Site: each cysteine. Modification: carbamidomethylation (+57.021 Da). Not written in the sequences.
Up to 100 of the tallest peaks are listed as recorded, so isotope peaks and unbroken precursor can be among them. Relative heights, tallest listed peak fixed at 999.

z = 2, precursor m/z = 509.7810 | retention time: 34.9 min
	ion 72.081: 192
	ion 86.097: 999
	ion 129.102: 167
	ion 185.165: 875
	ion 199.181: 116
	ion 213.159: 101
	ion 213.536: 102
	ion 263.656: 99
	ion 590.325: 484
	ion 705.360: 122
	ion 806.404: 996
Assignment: VITDGSLGTR
Confidence: probable, 90%
Elemental formula: C42H75N13O16
Monoisotopic mass: 1017.5455 Da
Error: +1.9 ppm
Neutral mass: 1017.547 Da
Order not fixed by the main ion series: V1-I2, G5-R10
Explained peaks: y6 at 590.325; y7 at 705.360; y8 at 806.404; b2 at 213.159; a2 at 185.165; immonium V at 72.081; immonium L/I at 86.097

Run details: The sample was obtained from Microbacterium sp. The sample: strain: Viu2A. The digest was prepared with trypsin. For these measurements the instrument was Q Exactive HF.